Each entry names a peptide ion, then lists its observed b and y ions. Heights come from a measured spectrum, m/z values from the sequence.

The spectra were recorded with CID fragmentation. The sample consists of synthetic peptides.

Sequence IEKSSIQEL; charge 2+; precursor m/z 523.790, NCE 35
Mz=243.134 i=0.89 ion=b2
Mz=261.145 i=0.16 ion=y2
Mz=273.150 i=0.01 ion=b5 2+
Mz=371.229 i=0.35 ion=b3
Mz=389.203 i=0.23 ion=y3
Mz=393.721 i=0.08 ion=b7 2+
Mz=402.727 i=0.02 ion=y7 2+
Mz=458.243 i=0.79 ion=b8 2+
Mz=458.261 i=0.79 ion=b4
Mz=467.248 i=0.04 ion=y8 2+
Mz=502.287 i=0.07 ion=y4
Mz=545.293 i=0.14 ion=b5
Mz=589.319 i=0.05 ion=y5
Mz=658.377 i=0.47 ion=b6
Mz=676.351 i=0.21 ion=y6
Mz=786.436 i=0.77 ion=b7
Mz=804.446 i=1.00 ion=y7
Mz=915.478 i=0.24 ion=b8
Mz=933.489 i=0.16 ion=y8

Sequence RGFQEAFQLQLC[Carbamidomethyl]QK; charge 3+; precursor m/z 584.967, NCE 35
Mz=214.130 i=0.01 ion=b2
Mz=218.105 i=0.01 ion=y3 2+
Mz=245.132 i=0.01 ion=b4 2+
Mz=275.171 i=0.04 ion=y2
Mz=309.653 i=0.02 ion=b5 2+
Mz=338.676 i=0.03 ion=y5 2+
Mz=345.172 i=0.10 ion=b6 2+
Mz=361.198 i=0.01 ion=b3
Mz=395.218 i=0.08 ion=y6 2+
Mz=418.706 i=0.22 ion=b7 2+
Mz=435.202 i=0.52 ion=y3
Mz=459.247 i=0.11 ion=y7 2+
Mz=482.735 i=0.25 ion=b8 2+
Mz=489.257 i=0.03 ion=b4
Mz=532.781 i=0.12 ion=y8 2+
Mz=539.277 i=0.40 ion=b9 2+
Mz=548.286 i=0.51 ion=y4
Mz=568.300 i=0.03 ion=y9 2+
Mz=603.307 i=0.49 ion=b10 2+
Mz=618.299 i=0.08 ion=b5
Mz=659.849 i=1.00 ion=b11 2+
Mz=676.345 i=0.48 ion=y5
Mz=689.337 i=0.38 ion=b6
Mz=739.864 i=0.20 ion=b12 2+
Mz=770.385 i=0.01 ion=y12 2+
Mz=789.429 i=0.35 ion=y6
Mz=803.893 i=0.42 ion=b13 2+
Mz=836.405 i=0.14 ion=b7
Mz=917.487 i=0.12 ion=y7
Mz=964.464 i=0.22 ion=b8
Mz=1064.556 i=0.02 ion=y8
Mz=1077.548 i=0.04 ion=b9
Mz=1135.593 i=0.01 ion=y9
Mz=1205.606 i=0.01 ion=b10
Mz=1264.635 i=0.01 ion=y10
Mz=1318.690 i=0.01 ion=b11

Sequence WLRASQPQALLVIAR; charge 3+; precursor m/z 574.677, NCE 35
Mz=175.119 i=0.02 ion=y1
Mz=180.124 i=0.01 ion=y3 2+
Mz=246.156 i=0.05 ion=y2
Mz=264.158 i=0.01 ion=b4 2+
Mz=286.200 i=0.01 ion=y5 2+
Mz=300.171 i=0.02 ion=b2
Mz=307.674 i=0.01 ion=b5 2+
Mz=359.240 i=0.16 ion=y3
Mz=371.703 i=0.04 ion=b6 2+
Mz=378.261 i=0.01 ion=y7 2+
Mz=420.230 i=0.03 ion=b7 2+
Mz=442.290 i=0.03 ion=y8 2+
Mz=456.272 i=0.03 ion=b3
Mz=458.309 i=0.36 ion=y4
Mz=484.259 i=0.26 ion=b8 2+
Mz=490.816 i=0.67 ion=y9 2+
Mz=519.778 i=0.42 ion=b9 2+
Mz=527.309 i=0.03 ion=b4
Mz=571.393 i=0.04 ion=y5
Mz=598.362 i=0.06 ion=y11 2+
Mz=614.341 i=0.03 ion=b5
Mz=632.862 i=0.42 ion=b11 2+
Mz=682.396 i=0.24 ion=b12 2+
Mz=684.477 i=0.21 ion=y6
Mz=711.931 i=0.06 ion=y13 2+
Mz=738.938 i=0.13 ion=b13 2+
Mz=742.399 i=0.36 ion=b6
Mz=755.514 i=1.00 ion=y7
Mz=768.473 i=0.07 ion=y14 2+
Mz=774.456 i=0.04 ion=b14 2+
Mz=839.452 i=0.01 ion=b7
Mz=883.572 i=0.03 ion=y8
Mz=967.511 i=0.01 ion=b8
Mz=980.625 i=0.06 ion=y9
Mz=1038.548 i=0.02 ion=b9
Mz=1151.632 i=0.02 ion=b10
Mz=1195.716 i=0.01 ion=y11

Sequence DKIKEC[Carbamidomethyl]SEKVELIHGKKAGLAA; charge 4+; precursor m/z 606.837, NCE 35
Mz=179.110 i=0.01 ion=b3 2+
Mz=220.146 i=0.01 ion=y7 3+
Mz=243.158 i=0.01 ion=b4 2+
Mz=244.129 i=0.04 ion=b2
Mz=258.799 i=0.01 ion=b6 3+
Mz=274.176 i=0.01 ion=y3
Mz=284.840 i=0.01 ion=y9 3+
Mz=287.809 i=0.01 ion=b7 3+
Mz=331.198 i=0.01 ion=y4
Mz=357.213 i=0.06 ion=b3
Mz=358.227 i=0.06 ion=y8 2+
Mz=360.229 i=0.01 ion=y11 3+
Mz=373.522 i=0.01 ion=b9 3+
Mz=402.235 i=0.01 ion=y5
Mz=403.243 i=0.01 ion=y12 3+
Mz=406.545 i=0.01 ion=b10 3+
Mz=426.756 i=0.25 ion=y9 2+
Mz=431.210 i=0.01 ion=b7 2+
Mz=436.266 i=0.01 ion=y13 3+
Mz=449.559 i=0.01 ion=b11 3+
Mz=478.965 i=0.07 ion=y14 3+
Mz=483.298 i=0.03 ion=y10 2+
Mz=485.308 i=0.04 ion=b4
Mz=495.732 i=0.03 ion=b8 2+
Mz=521.979 i=0.04 ion=y15 3+
Mz=530.330 i=0.06 ion=y6
Mz=539.840 i=0.12 ion=y11 2+
Mz=550.989 i=0.08 ion=y16 3+
Mz=559.779 i=0.14 ion=b9 2+
Mz=570.635 i=0.17 ion=b14 3+
Mz=589.642 i=0.20 ion=b15 3+
Mz=614.351 i=0.02 ion=b5
Mz=632.340 i=0.01 ion=b16 3+
Mz=647.347 i=0.11 ion=y18 3+
Mz=653.896 i=0.17 ion=y13 2+
Mz=658.425 i=0.05 ion=y7
Mz=673.835 i=0.07 ion=b11 2+
Mz=690.045 i=0.47 ion=y19 3+
Mz=698.717 i=0.08 ion=b18 3+
Mz=715.446 i=0.22 ion=y8
Mz=717.943 i=0.18 ion=y14 2+
Mz=727.740 i=1.00 ion=y20 3+
Mz=730.377 i=0.10 ion=b12 2+
Mz=755.419 i=0.13 ion=b20 3+
Mz=770.438 i=0.04 ion=y21 3+
Mz=774.381 i=0.02 ion=b6
Mz=779.098 i=0.11 ion=b21 3+
Mz=782.464 i=0.05 ion=y15 2+
Mz=786.919 i=0.25 ion=b13 2+
Mz=825.981 i=0.03 ion=y16 2+
Mz=852.505 i=0.08 ion=y9
Mz=855.448 i=0.06 ion=b14 2+
Mz=861.413 i=0.02 ion=b7
Mz=905.996 i=0.02 ion=y17 2+
Mz=965.589 i=0.01 ion=y10
Mz=970.517 i=0.10 ion=y18 2+
Mz=990.456 i=0.04 ion=b8
Mz=1012.054 i=0.01 ion=b17 2+
Mz=1034.565 i=0.01 ion=y19 2+
Mz=1047.572 i=0.01 ion=b18 2+
Mz=1118.551 i=0.01 ion=b9
Mz=1207.716 i=0.01 ion=y12
Mz=1217.620 i=0.01 ion=b10
Mz=1346.662 i=0.01 ion=b11
Mz=1434.879 i=0.01 ion=y14

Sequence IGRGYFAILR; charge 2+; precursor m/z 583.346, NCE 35
Mz=171.113 i=0.01 ion=b2
Mz=175.119 i=0.19 ion=y1
Mz=274.153 i=0.01 ion=b5 2+
Mz=288.203 i=0.08 ion=y2
Mz=310.200 i=0.05 ion=y5 2+
Mz=327.214 i=0.26 ion=b3
Mz=347.687 i=0.01 ion=b6 2+
Mz=383.206 i=0.03 ion=b7 2+
Mz=384.235 i=0.07 ion=b4
Mz=401.287 i=0.08 ion=y3
Mz=439.748 i=0.06 ion=b8 2+
Mz=472.324 i=0.15 ion=y4
Mz=496.290 i=0.02 ion=b9 2+
Mz=498.293 i=0.13 ion=y8 2+
Mz=526.804 i=0.08 ion=y9 2+
Mz=547.299 i=0.06 ion=b5
Mz=619.393 i=0.26 ion=y5
Mz=694.367 i=0.08 ion=b6
Mz=765.404 i=0.33 ion=b7
Mz=782.456 i=0.12 ion=y6
Mz=839.477 i=1.00 ion=y7
Mz=878.488 i=0.82 ion=b8
Mz=991.572 i=0.78 ion=b9
Mz=995.578 i=0.01 ion=y8
Mz=1052.600 i=0.01 ion=y9

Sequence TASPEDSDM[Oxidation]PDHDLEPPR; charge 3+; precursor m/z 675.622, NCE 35
Mz=249.637 i=0.01 ion=y4 2+
Mz=260.124 i=0.06 ion=b3
Mz=272.172 i=0.01 ion=y2
Mz=306.179 i=0.01 ion=y5 2+
Mz=357.177 i=0.01 ion=b4
Mz=369.224 i=0.05 ion=y3
Mz=432.222 i=0.01 ion=y7 2+
Mz=486.219 i=0.01 ion=b5
Mz=489.736 i=0.01 ion=y8 2+
Mz=498.267 i=0.02 ion=y4
Mz=538.262 i=0.08 ion=y9 2+
Mz=601.246 i=0.04 ion=b6
Mz=611.351 i=0.11 ion=y5
Mz=611.780 i=0.11 ion=y10 2+
Mz=650.243 i=0.01 ion=b12 2+
Mz=669.293 i=0.06 ion=y11 2+
Mz=688.278 i=0.01 ion=b7
Mz=707.757 i=0.01 ion=b13 2+
Mz=712.809 i=0.07 ion=y12 2+
Mz=726.378 i=0.07 ion=y6
Mz=764.299 i=0.01 ion=b14 2+
Mz=803.305 i=0.02 ion=b8
Mz=828.820 i=0.02 ion=b15 2+
Mz=834.844 i=0.06 ion=y14 2+
Mz=863.437 i=0.02 ion=y7
Mz=877.346 i=0.01 ion=b16 2+
Mz=883.370 i=1.00 ion=y15 2+
Mz=950.341 i=0.01 ion=b9
Mz=962.405 i=0.01 ion=y17 2+
Mz=978.464 i=0.01 ion=y8
Mz=1075.517 i=0.01 ion=y9
Mz=1222.552 i=0.01 ion=y10

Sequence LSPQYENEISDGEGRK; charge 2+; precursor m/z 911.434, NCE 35
Mz=298.176 i=0.01 ion=b3
Mz=303.214 i=0.01 ion=y2
Mz=360.235 i=0.02 ion=y3
Mz=426.235 i=0.01 ion=b4
Mz=431.225 i=0.01 ion=y8 2+
Mz=489.278 i=0.01 ion=y4
Mz=546.299 i=0.16 ion=y5
Mz=589.298 i=0.01 ion=b5
Mz=617.289 i=0.01 ion=y11 2+
Mz=661.326 i=0.02 ion=y6
Mz=698.821 i=0.02 ion=y12 2+
Mz=718.341 i=0.01 ion=b6
Mz=748.358 i=0.08 ion=y7
Mz=811.376 i=1.00 ion=y14 2+
Mz=832.384 i=0.01 ion=b7
Mz=838.382 i=0.01 ion=b15 2+
Mz=854.892 i=0.09 ion=y15 2+
Mz=861.442 i=0.04 ion=y8
Mz=961.426 i=0.02 ion=b8
Mz=990.485 i=0.02 ion=y9
Mz=1074.510 i=0.02 ion=b9
Mz=1104.528 i=0.07 ion=y10
Mz=1161.542 i=0.01 ion=b10
Mz=1233.571 i=0.05 ion=y11
Mz=1276.569 i=0.07 ion=b11
Mz=1333.591 i=0.01 ion=b12
Mz=1396.634 i=0.04 ion=y12
Mz=1462.633 i=0.01 ion=b13
Mz=1519.655 i=0.01 ion=b14
Mz=1524.693 i=0.01 ion=y13
Mz=1621.745 i=0.01 ion=y14
Mz=1675.756 i=0.01 ion=b15
Mz=1708.777 i=0.01 ion=y15

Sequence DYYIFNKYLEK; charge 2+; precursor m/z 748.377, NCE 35
Mz=276.155 i=0.06 ion=y2
Mz=279.098 i=0.26 ion=b2
Mz=389.239 i=0.05 ion=y3
Mz=442.161 i=0.49 ion=b3
Mz=471.258 i=0.04 ion=y7 2+
Mz=472.729 i=0.01 ion=b7 2+
Mz=527.800 i=0.12 ion=y8 2+
Mz=552.303 i=0.21 ion=y4
Mz=554.261 i=0.01 ion=b8 2+
Mz=555.245 i=0.10 ion=b4
Mz=609.332 i=0.52 ion=y9 2+
Mz=610.803 i=0.02 ion=b9 2+
Mz=675.324 i=0.01 ion=b10 2+
Mz=680.398 i=0.11 ion=y5
Mz=690.864 i=0.58 ion=y10 2+
Mz=702.313 i=0.07 ion=b5
Mz=794.441 i=0.31 ion=y6
Mz=816.356 i=0.03 ion=b6
Mz=941.509 i=1.00 ion=y7
Mz=944.451 i=0.04 ion=b7
Mz=1054.593 i=0.44 ion=y8
Mz=1107.515 i=0.08 ion=b8
Mz=1217.656 i=0.15 ion=y9
Mz=1220.599 i=0.12 ion=b9
Mz=1349.641 i=0.11 ion=b10

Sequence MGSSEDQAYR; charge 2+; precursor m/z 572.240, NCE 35
Mz=175.119 i=0.14 ion=y1
Mz=189.069 i=0.11 ion=b2
Mz=276.101 i=0.19 ion=b3
Mz=338.182 i=0.48 ion=y2
Mz=363.133 i=0.06 ion=b4
Mz=391.177 i=0.02 ion=y6 2+
Mz=409.219 i=0.47 ion=y3
Mz=434.693 i=0.03 ion=y7 2+
Mz=478.209 i=0.45 ion=y8 2+
Mz=492.176 i=0.19 ion=b5
Mz=506.720 i=0.23 ion=y9 2+
Mz=537.278 i=0.54 ion=y4
Mz=607.203 i=0.23 ion=b6
Mz=652.305 i=1.00 ion=y5
Mz=735.261 i=0.08 ion=b7
Mz=781.348 i=0.65 ion=y6
Mz=806.299 i=0.13 ion=b8
Mz=868.380 i=0.67 ion=y7
Mz=955.412 i=0.54 ion=y8
Mz=969.362 i=0.17 ion=b9
Mz=1012.433 i=0.79 ion=y9

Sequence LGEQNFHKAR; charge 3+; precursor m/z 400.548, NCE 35
Mz=171.113 i=0.04 ion=b2
Mz=175.119 i=0.02 ion=y1
Mz=246.156 i=0.01 ion=y2
Mz=256.159 i=0.01 ion=y4 2+
Mz=300.155 i=0.01 ion=b3
Mz=329.693 i=0.01 ion=y5 2+
Mz=374.251 i=0.01 ion=y3
Mz=386.714 i=0.03 ion=y6 2+
Mz=413.696 i=0.01 ion=b7 2+
Mz=428.214 i=0.01 ion=b4
Mz=450.744 i=0.08 ion=y7 2+
Mz=477.743 i=0.01 ion=b8 2+
Mz=511.310 i=0.01 ion=y4
Mz=513.262 i=0.01 ion=b9 2+
Mz=515.265 i=0.30 ion=y8 2+
Mz=542.257 i=0.01 ion=b5
Mz=543.776 i=1.00 ion=y9 2+
Mz=658.378 i=0.01 ion=y5
Mz=689.325 i=0.01 ion=b6
Mz=772.421 i=0.01 ion=y6
Mz=826.384 i=0.01 ion=b7

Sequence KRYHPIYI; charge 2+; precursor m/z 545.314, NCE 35
Mz=285.203 i=0.01 ion=b2
Mz=293.166 i=0.01 ion=b4 2+
Mz=295.165 i=0.31 ion=y2
Mz=341.693 i=0.01 ion=b5 2+
Mz=398.235 i=0.61 ion=b6 2+
Mz=403.216 i=0.01 ion=y6 2+
Mz=408.249 i=0.01 ion=y3
Mz=448.267 i=0.02 ion=b3
Mz=479.767 i=1.00 ion=b7 2+
Mz=481.266 i=0.03 ion=y7 2+
Mz=505.302 i=0.28 ion=y4
Mz=585.326 i=0.44 ion=b4
Mz=642.361 i=0.01 ion=y5
Mz=682.378 i=0.01 ion=b5
Mz=795.462 i=0.50 ion=b6
Mz=805.424 i=0.01 ion=y6
Mz=958.526 i=0.02 ion=b7
Mz=961.525 i=0.02 ion=y7

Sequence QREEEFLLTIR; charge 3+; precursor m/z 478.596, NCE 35
Mz=143.087 i=0.01 ion=b2 2+
Mz=175.119 i=0.02 ion=y1
Mz=195.129 i=0.01 ion=y3 2+
Mz=251.671 i=0.11 ion=y4 2+
Mz=272.130 i=0.01 ion=b4 2+
Mz=285.167 i=0.02 ion=b2
Mz=288.203 i=0.13 ion=y2
Mz=308.213 i=0.12 ion=y5 2+
Mz=336.651 i=0.05 ion=b5 2+
Mz=381.747 i=0.11 ion=y6 2+
Mz=389.251 i=0.67 ion=y3
Mz=410.185 i=0.22 ion=b6 2+
Mz=414.210 i=0.01 ion=b3
Mz=446.269 i=0.01 ion=y7 2+
Mz=466.727 i=0.94 ion=b7 2+
Mz=502.335 i=1.00 ion=y4
Mz=523.269 i=0.40 ion=b8 2+
Mz=543.252 i=0.02 ion=b4
Mz=573.793 i=0.10 ion=b9 2+
Mz=575.311 i=0.01 ion=y9 2+
Mz=615.419 i=0.20 ion=y5
Mz=630.335 i=0.02 ion=b10 2+
Mz=653.362 i=0.01 ion=y10 2+
Mz=672.295 i=0.13 ion=b5
Mz=762.487 i=0.03 ion=y6
Mz=819.363 i=0.22 ion=b6
Mz=891.530 i=0.01 ion=y7
Mz=932.447 i=0.10 ion=b7
Mz=1020.572 i=0.01 ion=y8
Mz=1045.531 i=0.01 ion=b8
Mz=1146.579 i=0.01 ion=b9
Mz=1149.615 i=0.01 ion=y9